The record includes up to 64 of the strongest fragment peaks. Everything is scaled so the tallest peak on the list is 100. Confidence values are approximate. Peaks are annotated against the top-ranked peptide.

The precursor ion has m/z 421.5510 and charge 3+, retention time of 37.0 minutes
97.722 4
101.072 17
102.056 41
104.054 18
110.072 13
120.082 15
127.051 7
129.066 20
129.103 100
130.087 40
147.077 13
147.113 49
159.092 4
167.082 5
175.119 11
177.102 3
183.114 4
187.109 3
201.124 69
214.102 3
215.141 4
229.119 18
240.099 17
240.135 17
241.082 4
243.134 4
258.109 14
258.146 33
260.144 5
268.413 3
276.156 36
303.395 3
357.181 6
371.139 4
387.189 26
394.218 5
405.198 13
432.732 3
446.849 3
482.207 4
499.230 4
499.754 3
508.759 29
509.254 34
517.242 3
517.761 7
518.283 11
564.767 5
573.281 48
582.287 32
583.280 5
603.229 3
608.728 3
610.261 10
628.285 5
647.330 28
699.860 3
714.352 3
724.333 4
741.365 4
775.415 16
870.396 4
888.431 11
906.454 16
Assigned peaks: 147.11 y1 | 276.16 y2 | 405.20 y3 | 518.28 y4 | 647.33 y5 | 775.42 y6 | 906.45 y7 | 517.76 y8^2+ | 582.29 y9^2+ | 229.12 b2 | 357.18 b3 | 129.10 y1-18 | 130.09 y1-17 | 258.15 y2-18 | 387.19 y3-18 | 508.76 y8-18^2+ | 509.25 y8-17^2+ | 573.28 y9-18^2+ | 201.12 a2 | 215.14 int EI-28 | 240.10 int EQ-18 | 243.13 int EI | 258.11 int EQ | 260.14 int MK | 517.24 int EQMK | 101.07 immonium Q | 102.06 immonium E | 104.05 immonium M
Proposed peptides:
1. VEQMKEIEEK (very high)
Modifications: none
Monoisotopic mass: 1261.6224 Da
Error: +6.9 ppm
Intensity explained: 77%
Order not fixed by the main ion series: none

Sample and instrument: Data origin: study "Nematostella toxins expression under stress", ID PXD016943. Organism(s): Nematostella vectensis. Sample details: material: whole polyps (3 females pooled); strain: North Carolina population; treatment: control (20 °C, normal conditions). Protein digestion was performed with trypsin. The instrument in this experiment was Q Exactive; ions were fragmented by HCD.